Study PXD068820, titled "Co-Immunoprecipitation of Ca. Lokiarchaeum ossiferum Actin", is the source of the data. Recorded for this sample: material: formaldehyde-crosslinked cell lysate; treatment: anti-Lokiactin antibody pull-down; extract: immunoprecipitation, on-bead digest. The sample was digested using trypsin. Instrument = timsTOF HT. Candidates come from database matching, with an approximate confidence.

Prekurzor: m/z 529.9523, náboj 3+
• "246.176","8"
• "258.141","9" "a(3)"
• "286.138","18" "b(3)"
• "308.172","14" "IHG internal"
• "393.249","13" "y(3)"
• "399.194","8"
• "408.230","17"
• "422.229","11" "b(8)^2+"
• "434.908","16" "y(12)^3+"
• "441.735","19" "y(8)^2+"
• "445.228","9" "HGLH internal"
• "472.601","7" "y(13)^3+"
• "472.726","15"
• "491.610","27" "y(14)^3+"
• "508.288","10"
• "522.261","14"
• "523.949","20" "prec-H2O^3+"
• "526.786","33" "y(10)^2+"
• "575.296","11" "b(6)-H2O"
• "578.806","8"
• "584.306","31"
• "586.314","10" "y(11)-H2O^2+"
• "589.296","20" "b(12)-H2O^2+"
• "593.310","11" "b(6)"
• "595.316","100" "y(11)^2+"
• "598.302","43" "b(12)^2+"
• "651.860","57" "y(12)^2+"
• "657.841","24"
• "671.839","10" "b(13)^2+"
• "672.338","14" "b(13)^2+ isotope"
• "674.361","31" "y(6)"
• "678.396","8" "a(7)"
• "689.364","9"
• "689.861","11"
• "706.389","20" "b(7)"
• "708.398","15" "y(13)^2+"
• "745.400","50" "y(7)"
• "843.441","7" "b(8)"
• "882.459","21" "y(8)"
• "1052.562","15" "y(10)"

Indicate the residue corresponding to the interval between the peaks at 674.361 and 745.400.
The observed gap, 71.039, agrees with the residue mass of alanine (A), 71.037.

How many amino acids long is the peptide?
Number of residues: 15.

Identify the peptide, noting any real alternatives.
#1 DGLIHGLHAGSHFVK - 99%